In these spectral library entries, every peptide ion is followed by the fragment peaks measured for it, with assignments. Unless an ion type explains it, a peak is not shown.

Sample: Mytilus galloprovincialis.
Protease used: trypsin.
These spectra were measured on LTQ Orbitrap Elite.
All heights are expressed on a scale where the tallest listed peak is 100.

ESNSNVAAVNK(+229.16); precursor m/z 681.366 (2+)
189.087 8 a2
199.071 20 b2-H2O
217.082 9 b2
230.170 100 intact tag
313.114 21 b3-H2O
331.126 7 b3
376.276 46 y1
400.146 16 b4-H2O
473.291 8 y2-NH3
490.319 73 y2
589.387 54 y3
660.425 55 y4
731.461 71 y5
830.524 14 y6
Confidence: very strong, 99%

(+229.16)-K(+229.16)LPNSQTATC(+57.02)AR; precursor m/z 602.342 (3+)
133.043 15 imm(C(cam))
158.093 14 y1-NH3
175.119 43 y1
230.170 86 intact tag
294.218 23 b1++
350.760 17 b2++
389.160 11 y3-NH3
507.237 12 y4
578.273 20 y5
587.428 19 b1
679.322 24 y6
700.513 11 b2
894.408 19 y8
1008.447 13 y9
1087.481 10 y10-H2O
1088.473 16 y10-NH3
1105.503 100 y10
1126.694 22 b6
1218.584 36 y11
Confidence: very strong, 99%

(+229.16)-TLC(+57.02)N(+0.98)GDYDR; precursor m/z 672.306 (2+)
112.086 7 imm(R-NH3)
133.042 14 imm(C(cam))
136.075 67 imm(Y)
158.092 15 y1-NH3
175.118 90 y1
230.169 100 intact tag
273.118 20 y2-NH3
303.222 13 a1
331.216 27 b1
436.181 12 y3-NH3
444.299 15 b2
448.111 15 int C(+57.02)N(+0.98)GD
453.207 56 y3
604.328 9 b3
625.253 46 y5
719.358 23 b4
891.400 28 b6
Confidence: very strong, 99%

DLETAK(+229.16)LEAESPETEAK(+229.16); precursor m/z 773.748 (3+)
102.054 18 imm(E)
185.092 10 int SP
199.108 17 int PE-CO
201.086 9 int EA
201.123 100 a2
227.102 21 int PE
229.118 40 b2
230.170 87 intact tag
358.160 9 b3
376.276 44 y1
429.301 12 y2-H2O
447.312 51 y2
530.349 22 int TAK(+229.16)
576.356 20 y3
643.434 10 int TAK(+229.16)L
659.392 21 y4-H2O
671.427 11 int AK(+229.16)LE
677.403 57 y4
788.432 11 y5-H2O
806.445 27 y5
887.501 20 b6
903.498 35 y6
990.528 19 y7
1129.619 10 b8
1200.656 16 b9
1329.696 11 b10
Confidence: very strong, 99%